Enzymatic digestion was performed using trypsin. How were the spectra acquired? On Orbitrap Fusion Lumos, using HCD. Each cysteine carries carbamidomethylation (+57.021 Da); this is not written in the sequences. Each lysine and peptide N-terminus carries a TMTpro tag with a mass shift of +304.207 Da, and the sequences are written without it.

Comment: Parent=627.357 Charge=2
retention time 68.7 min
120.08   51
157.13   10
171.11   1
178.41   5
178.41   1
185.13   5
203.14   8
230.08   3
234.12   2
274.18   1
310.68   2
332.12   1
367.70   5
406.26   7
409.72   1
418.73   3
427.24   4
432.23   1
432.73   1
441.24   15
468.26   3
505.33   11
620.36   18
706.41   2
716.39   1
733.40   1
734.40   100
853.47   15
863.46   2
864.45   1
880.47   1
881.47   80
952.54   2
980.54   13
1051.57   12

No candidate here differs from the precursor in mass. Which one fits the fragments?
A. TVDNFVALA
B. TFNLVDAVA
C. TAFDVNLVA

A: TVDNFVALA. Matching b and y ions: 9 for A, 1 for B and 1 for C.

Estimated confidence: 0.99
Assignments: 120.08: immonium F, 171.11: internal VA, 185.13: y2-H2O, 203.14: y2, 230.08: internal DN, 274.18: y3, 406.26: b1, 505.33: b2, 620.36: b3, 706.41: a4, 716.39: b4-H2O, 734.40: b4, 853.47: a5, 863.46: b5-H2O, 864.45: b5-NH3, 881.47: b5, 952.54: a6, 980.54: b6, 1051.57: b7